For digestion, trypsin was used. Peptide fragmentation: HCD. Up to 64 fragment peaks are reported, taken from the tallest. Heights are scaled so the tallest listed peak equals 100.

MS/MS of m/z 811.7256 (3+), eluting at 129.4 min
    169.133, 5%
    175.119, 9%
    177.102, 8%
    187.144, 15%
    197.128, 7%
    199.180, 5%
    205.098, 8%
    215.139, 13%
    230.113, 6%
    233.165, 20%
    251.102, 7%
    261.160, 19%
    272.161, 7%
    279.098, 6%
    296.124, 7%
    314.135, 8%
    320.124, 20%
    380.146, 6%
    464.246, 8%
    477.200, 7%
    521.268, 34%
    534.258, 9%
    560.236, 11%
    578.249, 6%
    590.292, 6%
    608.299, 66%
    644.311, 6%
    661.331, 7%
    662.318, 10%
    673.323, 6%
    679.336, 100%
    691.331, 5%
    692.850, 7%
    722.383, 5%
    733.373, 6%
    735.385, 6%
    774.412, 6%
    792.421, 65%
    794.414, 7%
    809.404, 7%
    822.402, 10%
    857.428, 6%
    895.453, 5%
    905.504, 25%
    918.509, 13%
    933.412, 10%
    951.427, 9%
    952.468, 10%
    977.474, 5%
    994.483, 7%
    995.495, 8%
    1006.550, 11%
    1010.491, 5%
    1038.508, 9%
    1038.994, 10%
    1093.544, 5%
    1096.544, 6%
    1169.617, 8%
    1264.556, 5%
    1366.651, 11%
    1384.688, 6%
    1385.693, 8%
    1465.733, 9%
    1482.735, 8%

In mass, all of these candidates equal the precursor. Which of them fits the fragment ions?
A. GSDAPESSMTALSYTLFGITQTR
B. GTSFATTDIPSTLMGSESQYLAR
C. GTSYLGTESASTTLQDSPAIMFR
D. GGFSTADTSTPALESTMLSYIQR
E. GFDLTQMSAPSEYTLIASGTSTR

Option: E; peptide: GFDLTQMSAPSEYTLIASGTSTR. Compare the matched b and y ions: 2 for A, 2 for B, 1 for C, 1 for D and 17 for E.

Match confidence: confident, 99%
Ions assigned: 175.119 y1 | 177.102 a2 | 187.144 int LT-CO | 197.128 int LT-H2O | 205.098 b2 | 215.139 int LT | 230.113 int TQ | 272.161 int IAS | 296.124 int PSE-H2O | 314.135 int PSE | 320.124 b3 | 380.146 int SEY | 464.246 y4 | 477.200 int PSEY | 521.268 y5 | 534.258 b5 | 578.249 int PSEYT | 590.292 y6-H2O | 608.299 y6 | 644.311 b6-H2O | 661.331 y7-H2O | 662.318 b6 | 679.336 y7 | 691.331 int PSEYTL | 774.412 y8-H2O | 792.421 y8 | 905.504 y9 | 933.412 b9-H2O | 951.427 b9 | 1006.550 y10 | 1169.617 y11 | 1264.556 b12 | 1385.693 y13 | 1482.735 y14